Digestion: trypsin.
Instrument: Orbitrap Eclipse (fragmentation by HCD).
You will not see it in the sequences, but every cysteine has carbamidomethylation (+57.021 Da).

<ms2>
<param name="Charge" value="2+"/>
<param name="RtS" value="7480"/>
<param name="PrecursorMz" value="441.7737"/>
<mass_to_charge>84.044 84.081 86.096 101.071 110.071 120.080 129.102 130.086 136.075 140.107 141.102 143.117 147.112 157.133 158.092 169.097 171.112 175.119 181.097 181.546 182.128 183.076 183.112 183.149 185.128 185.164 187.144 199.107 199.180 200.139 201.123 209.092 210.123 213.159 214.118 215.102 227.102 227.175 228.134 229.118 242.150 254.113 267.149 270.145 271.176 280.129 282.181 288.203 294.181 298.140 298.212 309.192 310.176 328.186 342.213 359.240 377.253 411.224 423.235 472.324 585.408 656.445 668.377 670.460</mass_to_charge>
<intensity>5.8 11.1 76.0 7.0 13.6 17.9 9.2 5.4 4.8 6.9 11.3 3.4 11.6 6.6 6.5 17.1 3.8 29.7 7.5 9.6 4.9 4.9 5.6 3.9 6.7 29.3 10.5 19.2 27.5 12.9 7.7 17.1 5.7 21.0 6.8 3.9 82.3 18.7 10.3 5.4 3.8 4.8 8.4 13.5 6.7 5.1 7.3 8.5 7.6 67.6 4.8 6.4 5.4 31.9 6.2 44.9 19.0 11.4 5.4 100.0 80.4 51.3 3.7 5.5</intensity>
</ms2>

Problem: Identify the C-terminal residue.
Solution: Arginine [R].

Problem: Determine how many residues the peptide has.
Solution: The peptide has 8 residues.

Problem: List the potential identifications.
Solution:
1. (fo)-TPALIALR (85%)

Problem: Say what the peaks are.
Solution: immonium L/I (86.096), int PA-CO (141.102), int AL-CO (157.133), y1-NH3 (158.092), int PA (169.097), y1 (175.119), int AL (185.128), a2 (199.107), int LI-CO (199.180), b2-H2O (209.092), b2 (227.102), int LI (227.175), a3 (270.145), y2-NH3 (271.176), b3-H2O (280.129), int PAL (282.181), y2 (288.203), b3 (298.140), int ALI (298.212), y3-NH3 (342.213), y3 (359.240), y7²⁺ (377.253), b4 (411.224), y4 (472.324), y5 (585.408), y6 (656.445)

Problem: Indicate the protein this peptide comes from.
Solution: Aldo-keto reductase family 1 member C1 (AKR1C1, Q04828, Homo sapiens), residues 251 to 258 (not unique: other genes encoding it, 3).

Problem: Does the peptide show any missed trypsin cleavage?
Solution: No.